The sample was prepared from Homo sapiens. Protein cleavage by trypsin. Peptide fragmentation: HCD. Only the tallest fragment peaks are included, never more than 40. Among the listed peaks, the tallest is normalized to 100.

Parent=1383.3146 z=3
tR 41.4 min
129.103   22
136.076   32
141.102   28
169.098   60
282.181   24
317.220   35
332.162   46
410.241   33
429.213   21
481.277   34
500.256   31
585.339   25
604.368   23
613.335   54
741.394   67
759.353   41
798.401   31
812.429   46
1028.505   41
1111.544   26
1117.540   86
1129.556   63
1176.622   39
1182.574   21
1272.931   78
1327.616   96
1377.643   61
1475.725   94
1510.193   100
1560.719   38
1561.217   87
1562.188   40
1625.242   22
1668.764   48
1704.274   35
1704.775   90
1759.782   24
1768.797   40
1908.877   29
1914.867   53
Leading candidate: APYPALQASETPEETEAEPESTSEKPSDVNTEETSVAVK
Estimated probability: 80%
Other possibilities: PAYPALQASETPEETEAEPESTSEKPSDVNTEETSVAVK [10%]
These differ by one swap of neighbours.
Measured neutral mass: 4146.922 Da
Ion assignments, taking the likeliest candidate: 317.22 = y3+, 604.37 = y6+, 1176.62 = y11+, 1475.73 = y14+, 1117.54 = y21++, 1510.19 = y28++, 1560.72 = y29++, 1625.24 = y30++, 1668.76 = y31++, 1704.27 = y32++, 1908.88 = y36++, 1272.93 = y36+++, 169.10 = b2+, 332.16 = b3+, 429.21 = b4+, 500.26 = b5+, 613.34 = b6+, 741.39 = b7+, 812.43 = b8+, 1028.51 = b10+, 1129.56 = b11+, 1914.87 = b18+, 129.10 = y1-H2O+, 1759.78 = y33-NH3++, 1111.54 = b11-H2O+, 1768.80 = b17-NH3+, 141.10 = a2+, 585.34 = a6+, 1377.64 = prec-NH3+++, 282.18 = internal-PAL, 410.24 = internal-PALQ, 481.28 = internal-PALQA, 136.08 = imm. Y, 1561.22 = y29++ isotope, 1704.78 = y32++ isotope